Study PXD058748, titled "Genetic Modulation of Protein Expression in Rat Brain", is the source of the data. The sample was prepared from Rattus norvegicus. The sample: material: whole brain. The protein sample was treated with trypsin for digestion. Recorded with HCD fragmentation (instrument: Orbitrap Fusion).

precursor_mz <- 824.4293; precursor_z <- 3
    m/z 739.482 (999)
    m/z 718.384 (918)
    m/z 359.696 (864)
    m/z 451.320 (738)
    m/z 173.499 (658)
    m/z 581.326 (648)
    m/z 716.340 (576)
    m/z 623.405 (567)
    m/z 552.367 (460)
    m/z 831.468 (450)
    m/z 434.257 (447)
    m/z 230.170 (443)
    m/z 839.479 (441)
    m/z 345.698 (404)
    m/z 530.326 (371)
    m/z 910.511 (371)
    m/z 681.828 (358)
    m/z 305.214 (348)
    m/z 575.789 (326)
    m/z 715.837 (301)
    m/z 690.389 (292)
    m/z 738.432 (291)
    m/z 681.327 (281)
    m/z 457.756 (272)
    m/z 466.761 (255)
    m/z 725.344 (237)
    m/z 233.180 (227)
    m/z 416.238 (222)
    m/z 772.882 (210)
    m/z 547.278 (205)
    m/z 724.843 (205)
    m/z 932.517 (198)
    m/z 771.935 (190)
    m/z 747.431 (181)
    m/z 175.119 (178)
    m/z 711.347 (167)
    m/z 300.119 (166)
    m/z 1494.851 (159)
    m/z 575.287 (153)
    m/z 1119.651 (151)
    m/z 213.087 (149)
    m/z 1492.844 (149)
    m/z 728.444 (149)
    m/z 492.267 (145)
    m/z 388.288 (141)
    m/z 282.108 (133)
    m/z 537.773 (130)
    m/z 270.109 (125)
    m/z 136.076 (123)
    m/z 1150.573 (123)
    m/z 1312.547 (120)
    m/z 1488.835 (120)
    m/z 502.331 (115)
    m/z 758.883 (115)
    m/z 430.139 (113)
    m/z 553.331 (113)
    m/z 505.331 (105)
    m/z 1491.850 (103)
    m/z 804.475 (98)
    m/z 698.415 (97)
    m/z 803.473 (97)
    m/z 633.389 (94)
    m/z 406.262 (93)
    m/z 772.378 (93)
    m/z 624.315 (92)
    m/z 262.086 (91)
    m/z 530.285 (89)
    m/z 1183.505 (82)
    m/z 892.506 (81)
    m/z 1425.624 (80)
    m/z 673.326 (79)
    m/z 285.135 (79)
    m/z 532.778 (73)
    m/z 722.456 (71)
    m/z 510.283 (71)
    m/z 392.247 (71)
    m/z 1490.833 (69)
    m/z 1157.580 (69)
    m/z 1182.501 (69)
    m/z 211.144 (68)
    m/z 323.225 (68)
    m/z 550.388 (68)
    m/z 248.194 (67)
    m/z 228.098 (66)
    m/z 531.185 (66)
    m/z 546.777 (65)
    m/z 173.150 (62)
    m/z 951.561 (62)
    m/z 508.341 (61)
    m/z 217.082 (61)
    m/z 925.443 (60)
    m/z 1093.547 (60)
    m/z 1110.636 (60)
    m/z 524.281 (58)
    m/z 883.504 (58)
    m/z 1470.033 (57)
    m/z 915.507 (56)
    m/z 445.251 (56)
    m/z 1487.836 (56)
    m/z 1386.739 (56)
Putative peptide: (+304.21)-EFHITC(+57.02)GPDSLATDATK(+304.21) (99%)
Mods: a TMTpro tag on the N-terminus, carbamidomethylation on C6 and a TMTpro tag on K17 | Error: +0.1 ppm | Matched intensity: 55% | Cleavages seen: 15 of 16 | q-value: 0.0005 | Protein match: Presequence protease, mitochondrial (Pitrm1, A0A0G2K6D5) | Location: 307-323 | Organism: Rattus norvegicus | Order not fixed by the main ion series: P8-D9
Assigned peaks:
| m/z | ion |
|---|---|
| 451.320 | y1 |
| 552.367 | y2 |
| 623.405 | y3 |
| 738.432 | y4 |
| 839.479 | y5 |
| 910.511 | y6 |
| 1110.636 | y8 |
| 434.257 | b1 |
| 581.326 | b2 |
| 718.384 | b3 |
| 359.696 | b3^2 |
| 831.468 | b4 |
| 416.238 | b4^2 |
| 932.517 | b5 |
| 466.761 | b5^2 |
| 546.777 | b6^2 |
| 575.287 | b7^2 |
| 681.327 | b9^2 |
| 724.843 | b10^2 |
| 892.506 | y6-H2O |
| 457.756 | b5-H2O^2 |
| 537.773 | b6-H2O^2 |
| 715.837 | b10-H2O^2 |
| 772.378 | b11-H2O^2 |
| 406.262 | a1 |
| 553.331 | a2 |
| 690.389 | a3 |
| 803.473 | a4 |
| 213.087 | PD internal |
| 217.082 | TD internal |
| 262.086 | TC(+57.02) internal |
| 270.109 | GPD internal |
| 282.108 | PDS-H2O internal |
| 285.135 | FH internal |
| 300.119 | PDS internal |
| 430.139 | C(+57.02)GPD internal |
| 305.214 | intact tag |
| 681.828 | b9^2 M+1 |
| 725.344 | b10^2 M+1 |
| 804.475 | a4 M+1 |